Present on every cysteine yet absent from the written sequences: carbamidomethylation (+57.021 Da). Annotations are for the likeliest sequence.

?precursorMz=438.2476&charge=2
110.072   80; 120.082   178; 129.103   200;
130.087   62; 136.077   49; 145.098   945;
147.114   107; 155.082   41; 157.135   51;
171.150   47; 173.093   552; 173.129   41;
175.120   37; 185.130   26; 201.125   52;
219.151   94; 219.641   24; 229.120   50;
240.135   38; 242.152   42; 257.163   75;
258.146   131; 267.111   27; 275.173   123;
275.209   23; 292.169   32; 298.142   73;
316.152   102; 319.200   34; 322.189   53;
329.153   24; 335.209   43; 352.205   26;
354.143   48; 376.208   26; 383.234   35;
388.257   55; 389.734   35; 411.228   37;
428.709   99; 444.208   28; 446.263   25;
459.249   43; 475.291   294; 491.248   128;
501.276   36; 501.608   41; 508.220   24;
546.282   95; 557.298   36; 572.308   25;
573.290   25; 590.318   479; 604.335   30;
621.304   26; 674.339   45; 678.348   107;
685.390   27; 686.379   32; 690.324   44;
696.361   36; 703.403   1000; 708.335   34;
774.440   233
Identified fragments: 147.114 (y1), 275.173 (y2), 388.257 (y3), 475.291 (y4), 590.318 (y5), 703.403 (y6), 352.205 (y6^2), 774.440 (y7), 173.093 (b2), 129.103 (y1-H2O), 130.087 (y1-NH3), 257.163 (y2-H2O), 258.146 (y2-NH3), 572.308 (y5-H2O), 573.290 (y5-NH3), 685.390 (y6-H2O), 686.379 (y6-NH3), 155.082 (b2-H2O), 145.098 (a2), 157.135 (int AL-CO), 173.129 (int SL-CO), 185.130 (int AL), 201.125 (int SL), 229.120 (int LD), 242.152 (int LQ), 298.142 (int LDS-H2O), 316.152 (int LDS), 444.208 (int DSLQ)
Peptide: TALDSLQK (0.99)
Mods: none; Chemical formula: C37H66N10O14; Monoisotopic mass: 874.4760 Da; Precursor error: +5.3 ppm; Protein: Cytoplasmic dynein 1 light intermediate chain 1 (DYNC1LI1, Q9Y6G9); Protein positions: 157-164; Measured neutral mass: 874.481 Da; Stretches of unproven order: none

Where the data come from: The sample comes from Homo sapiens. Dissociation method: HCD.